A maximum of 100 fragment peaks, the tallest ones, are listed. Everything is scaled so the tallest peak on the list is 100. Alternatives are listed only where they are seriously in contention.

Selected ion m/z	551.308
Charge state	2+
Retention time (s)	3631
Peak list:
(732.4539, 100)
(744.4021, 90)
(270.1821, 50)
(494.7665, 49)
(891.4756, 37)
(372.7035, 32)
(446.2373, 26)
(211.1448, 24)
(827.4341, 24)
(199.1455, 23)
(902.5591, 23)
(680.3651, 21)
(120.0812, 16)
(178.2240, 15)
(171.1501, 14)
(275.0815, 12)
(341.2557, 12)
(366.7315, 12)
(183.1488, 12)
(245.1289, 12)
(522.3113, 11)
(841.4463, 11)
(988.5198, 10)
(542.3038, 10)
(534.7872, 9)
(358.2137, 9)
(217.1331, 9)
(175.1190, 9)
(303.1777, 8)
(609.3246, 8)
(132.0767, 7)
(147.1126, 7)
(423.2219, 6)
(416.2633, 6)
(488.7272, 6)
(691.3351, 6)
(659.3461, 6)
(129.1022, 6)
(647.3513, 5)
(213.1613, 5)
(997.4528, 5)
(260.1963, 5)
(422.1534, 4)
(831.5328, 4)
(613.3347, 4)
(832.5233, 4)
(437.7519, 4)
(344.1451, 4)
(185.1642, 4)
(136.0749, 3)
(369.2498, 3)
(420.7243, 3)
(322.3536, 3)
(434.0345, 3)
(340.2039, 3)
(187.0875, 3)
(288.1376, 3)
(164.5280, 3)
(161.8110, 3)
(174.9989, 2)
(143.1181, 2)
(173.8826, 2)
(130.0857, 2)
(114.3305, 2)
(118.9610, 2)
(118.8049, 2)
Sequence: LPFPSKEQR
How sure: confident
Formula: C50H80N14O14 | Calculated monoisotopic mass: 1100.5978 Da | Cleavages seen: 7 of 8 | Residues whose order the peaks leave open: K6-E7
Peaks accounted for:
* 120.08 = Imm-F
* 175.12 = y1
* 183.15 = a2
* 211.14 = b2
* 217.13 = PF-CO internal
* 245.13 = PF internal
* 303.18 = y2
* 340.20 = b3-H2O
* 358.21 = b3
* 372.70 = y6++
* 446.24 = y7++
* 494.77 = y8++
* 542.30 = b5
* 647.35 = y5
* 744.40 = y6
* 891.48 = y7
* 988.52 = y8

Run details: For digestion, trypsin was used. Instrument: Orbitrap Fusion Lumos; fragmentation: HCD.